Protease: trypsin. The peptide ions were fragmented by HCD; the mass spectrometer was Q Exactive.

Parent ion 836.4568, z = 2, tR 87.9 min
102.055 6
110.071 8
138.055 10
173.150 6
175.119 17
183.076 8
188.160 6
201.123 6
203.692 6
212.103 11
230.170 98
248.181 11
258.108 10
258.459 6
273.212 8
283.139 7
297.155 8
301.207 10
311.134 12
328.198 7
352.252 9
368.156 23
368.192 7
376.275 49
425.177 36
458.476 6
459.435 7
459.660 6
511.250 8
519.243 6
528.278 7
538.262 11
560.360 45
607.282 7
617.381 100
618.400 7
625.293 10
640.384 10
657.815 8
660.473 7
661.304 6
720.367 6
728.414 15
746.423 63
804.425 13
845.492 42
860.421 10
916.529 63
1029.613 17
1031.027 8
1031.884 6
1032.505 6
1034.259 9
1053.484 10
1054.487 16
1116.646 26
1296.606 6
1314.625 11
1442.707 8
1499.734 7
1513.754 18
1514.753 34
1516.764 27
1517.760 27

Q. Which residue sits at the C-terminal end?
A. K = lysine.

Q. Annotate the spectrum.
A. 102.055 (a1), 183.076 (b2-H2O), 201.123 (LS internal), 230.170 (whole tag), 258.108 (b3), 311.134 (b4-H2O), 368.156 (b5-H2O), 376.275 (y1), 425.177 (b6-H2O), 538.262 (b7-H2O), 560.360 (y3), 617.381 (y4), 625.293 (b8-H2O), 728.414 (y5-H2O), 746.423 (y5), 845.492 (y6), 916.529 (y7), 1029.613 (y8), 1116.646 (y9)

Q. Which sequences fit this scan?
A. EAGAGGLSIAVEGPSK(tmt) (high)

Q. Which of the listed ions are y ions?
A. y1, y3, y4, y5, y6, y7, y8 and y9.